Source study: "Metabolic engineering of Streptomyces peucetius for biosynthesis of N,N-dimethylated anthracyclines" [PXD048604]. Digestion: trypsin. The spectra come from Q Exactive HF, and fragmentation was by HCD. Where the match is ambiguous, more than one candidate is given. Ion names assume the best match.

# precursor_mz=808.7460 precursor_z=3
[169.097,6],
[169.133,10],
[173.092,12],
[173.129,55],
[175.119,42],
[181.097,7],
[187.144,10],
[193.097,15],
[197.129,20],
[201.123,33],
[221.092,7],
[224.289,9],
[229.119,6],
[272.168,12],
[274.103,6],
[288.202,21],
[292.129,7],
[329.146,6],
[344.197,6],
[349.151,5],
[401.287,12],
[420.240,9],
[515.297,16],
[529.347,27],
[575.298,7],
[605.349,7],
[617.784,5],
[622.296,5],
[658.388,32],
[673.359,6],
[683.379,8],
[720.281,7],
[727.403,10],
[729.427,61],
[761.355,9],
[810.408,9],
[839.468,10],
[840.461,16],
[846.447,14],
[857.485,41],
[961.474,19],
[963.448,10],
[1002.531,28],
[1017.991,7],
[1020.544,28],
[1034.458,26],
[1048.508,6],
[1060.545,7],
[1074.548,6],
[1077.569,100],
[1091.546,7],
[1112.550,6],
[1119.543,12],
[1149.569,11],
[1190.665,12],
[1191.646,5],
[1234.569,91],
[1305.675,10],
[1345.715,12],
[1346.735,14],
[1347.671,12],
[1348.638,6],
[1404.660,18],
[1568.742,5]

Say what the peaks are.
175.119 is y1 +R, 288.202 is y2 +L, 401.287 is y3 +L, 529.347 is y4 +Q, 658.388 is y5 +E, 729.427 is y6 +A, 857.485 is y7 +Q, 1020.544 is y8 +Y, 1077.569 is y9 +G, 1190.665 is y10 +I, 1305.675 is y11 +D, 1112.550 is y20++, 201.123 is b2 +SL, 515.297 is b5 +ASR, 683.379 is b7 +PA, 846.447 is b8 +Y, 961.474 is b9 +D, 1048.508 is b10 +S, 1119.543 is b11 +A, 1234.569 is b12 +D, 617.784 is b12++, 1347.671 is b13 +I, 1404.660 is b14 +G, 839.468 is y7-H2O, 840.461 is y7-NH3, 420.240 is y7-H2O++, 1002.531 is y8-H2O, 1060.545 is y9-NH3, 173.129 is a2, 1091.546 is a11, 169.097 is PA internal, 193.097 is GY-CO internal, 221.092 is GY internal, 229.119 is DI internal, 274.103 is DSA internal, 292.129 is YQ internal, 329.146 is QAE internal, 349.151 is GYQ internal

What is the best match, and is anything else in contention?
SLASRPAYDSADIGYQAEQLLR
How sure: confident